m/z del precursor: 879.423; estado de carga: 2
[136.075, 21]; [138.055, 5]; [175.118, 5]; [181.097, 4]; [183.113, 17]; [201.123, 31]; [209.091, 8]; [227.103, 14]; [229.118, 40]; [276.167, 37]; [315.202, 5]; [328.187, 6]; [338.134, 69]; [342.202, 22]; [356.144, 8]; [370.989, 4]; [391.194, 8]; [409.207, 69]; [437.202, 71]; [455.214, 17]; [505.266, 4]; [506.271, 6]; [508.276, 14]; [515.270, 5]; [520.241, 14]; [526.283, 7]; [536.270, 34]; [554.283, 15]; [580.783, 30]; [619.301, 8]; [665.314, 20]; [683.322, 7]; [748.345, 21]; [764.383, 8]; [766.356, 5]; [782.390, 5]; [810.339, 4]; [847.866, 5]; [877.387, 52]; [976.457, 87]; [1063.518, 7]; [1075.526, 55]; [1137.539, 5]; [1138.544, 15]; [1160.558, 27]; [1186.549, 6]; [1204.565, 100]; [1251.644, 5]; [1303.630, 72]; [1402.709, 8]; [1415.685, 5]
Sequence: EPEVVEVVEEVEDTR (99%)
Mods: none
Formula: C74H120N18O31
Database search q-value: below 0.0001
Measured neutral mass: 1756.831 Da
Residues whose order the peaks leave open: E1-P2
Peak annotations: 175.118 -> y1 | 201.123 -> internal-EV-CO | 209.091 -> b2-H2O | 227.103 -> b2 | 229.118 -> internal-EV | 276.167 -> y2 | 328.187 -> internal-EVV | 338.134 -> b3-H2O | 356.144 -> b3 | 391.194 -> y3 | 437.202 -> b4-H2O | 455.214 -> b4 | 520.241 -> y4 | 526.283 -> a5 | 536.270 -> b5-H2O | 554.283 -> b5 | 619.301 -> y5 | 665.314 -> b6-H2O | 683.322 -> b6 | 748.345 -> y6 | 764.383 -> b7-H2O | 782.390 -> b7 | 877.387 -> y7 | 976.457 -> y8 | 1075.526 -> y9 | 1186.549 -> y10-H2O | 1204.565 -> y10 | 1303.630 -> y11 | 1402.709 -> y12

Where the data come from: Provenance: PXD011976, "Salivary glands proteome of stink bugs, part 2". The sample under study is from Nezara viridula. Protease used: trypsin. Measured on Q Exactive Plus.